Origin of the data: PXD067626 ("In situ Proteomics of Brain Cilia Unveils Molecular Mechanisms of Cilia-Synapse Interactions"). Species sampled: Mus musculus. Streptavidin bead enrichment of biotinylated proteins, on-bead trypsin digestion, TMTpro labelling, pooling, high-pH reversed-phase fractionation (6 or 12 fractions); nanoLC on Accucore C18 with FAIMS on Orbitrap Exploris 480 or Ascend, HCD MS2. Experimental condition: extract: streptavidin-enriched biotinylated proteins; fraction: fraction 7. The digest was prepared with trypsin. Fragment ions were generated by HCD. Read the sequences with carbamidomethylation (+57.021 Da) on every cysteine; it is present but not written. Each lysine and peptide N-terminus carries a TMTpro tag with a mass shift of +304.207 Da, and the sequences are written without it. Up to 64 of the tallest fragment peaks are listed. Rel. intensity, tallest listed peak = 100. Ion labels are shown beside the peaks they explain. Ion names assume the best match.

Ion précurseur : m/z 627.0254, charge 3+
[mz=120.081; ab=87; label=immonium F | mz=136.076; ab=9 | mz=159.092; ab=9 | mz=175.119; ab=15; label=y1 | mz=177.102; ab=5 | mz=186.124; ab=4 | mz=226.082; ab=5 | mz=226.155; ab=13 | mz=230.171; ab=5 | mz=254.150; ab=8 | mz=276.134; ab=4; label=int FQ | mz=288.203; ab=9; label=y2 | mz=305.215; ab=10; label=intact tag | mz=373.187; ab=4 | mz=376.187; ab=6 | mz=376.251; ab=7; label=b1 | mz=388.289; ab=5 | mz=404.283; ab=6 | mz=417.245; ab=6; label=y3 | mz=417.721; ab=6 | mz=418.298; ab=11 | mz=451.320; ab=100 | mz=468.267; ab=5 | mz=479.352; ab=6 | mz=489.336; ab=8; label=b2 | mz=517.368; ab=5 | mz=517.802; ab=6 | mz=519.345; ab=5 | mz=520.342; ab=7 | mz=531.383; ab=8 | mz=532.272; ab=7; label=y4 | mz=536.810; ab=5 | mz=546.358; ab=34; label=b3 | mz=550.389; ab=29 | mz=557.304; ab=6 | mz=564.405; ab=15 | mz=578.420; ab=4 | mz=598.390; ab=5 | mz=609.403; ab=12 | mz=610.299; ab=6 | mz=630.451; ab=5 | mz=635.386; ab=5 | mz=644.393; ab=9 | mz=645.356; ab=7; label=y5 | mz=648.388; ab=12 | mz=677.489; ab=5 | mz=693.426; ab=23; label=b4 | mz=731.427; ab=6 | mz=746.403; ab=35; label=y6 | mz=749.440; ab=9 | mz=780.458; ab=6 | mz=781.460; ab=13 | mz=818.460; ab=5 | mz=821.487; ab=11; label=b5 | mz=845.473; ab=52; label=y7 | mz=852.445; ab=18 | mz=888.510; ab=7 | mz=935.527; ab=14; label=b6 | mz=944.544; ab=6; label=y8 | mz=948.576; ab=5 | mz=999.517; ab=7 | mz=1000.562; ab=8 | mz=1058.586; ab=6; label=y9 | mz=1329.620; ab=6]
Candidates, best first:
1) ALGFQNVVTIDELR | confident
Chemical formula: C78[13C]7H140N20[15N]2O25; Intensity explained: 43%; Cleavages seen: 13 of 13; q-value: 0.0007; Residues the ladder does not order: none